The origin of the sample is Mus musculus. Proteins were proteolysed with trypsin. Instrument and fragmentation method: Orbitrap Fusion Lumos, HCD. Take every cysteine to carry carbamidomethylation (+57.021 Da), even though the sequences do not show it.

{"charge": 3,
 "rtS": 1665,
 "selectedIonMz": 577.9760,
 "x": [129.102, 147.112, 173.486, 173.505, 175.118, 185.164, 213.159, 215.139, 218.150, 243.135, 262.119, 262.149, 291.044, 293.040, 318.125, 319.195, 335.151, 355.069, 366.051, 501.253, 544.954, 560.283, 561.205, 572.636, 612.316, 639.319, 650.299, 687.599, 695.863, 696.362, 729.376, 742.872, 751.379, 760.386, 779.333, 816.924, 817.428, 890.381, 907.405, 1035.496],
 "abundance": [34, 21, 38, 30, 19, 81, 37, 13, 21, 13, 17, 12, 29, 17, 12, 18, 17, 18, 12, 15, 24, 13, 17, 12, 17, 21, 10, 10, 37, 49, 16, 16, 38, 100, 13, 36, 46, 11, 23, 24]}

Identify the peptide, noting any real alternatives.
VLELNKKQESEDTAK
Est. probability: 0.99
Next best: -

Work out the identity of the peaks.
y1-18: 129.10
y1: 147.11
a2: 185.16
b2: 213.16
internal LE-28: 215.14
y2: 218.15
internal LE: 243.14
y3: 319.20
y14^3: 544.95
y11^2: 639.32
y6: 650.30
y12^2: 695.86
y12^2 iso1: 696.36
y13-18^2: 751.38
y13^2: 760.39
y7: 779.33
y14^2: 816.92
y14^2 iso1: 817.43
y8-17: 890.38
y8: 907.41
y9: 1035.50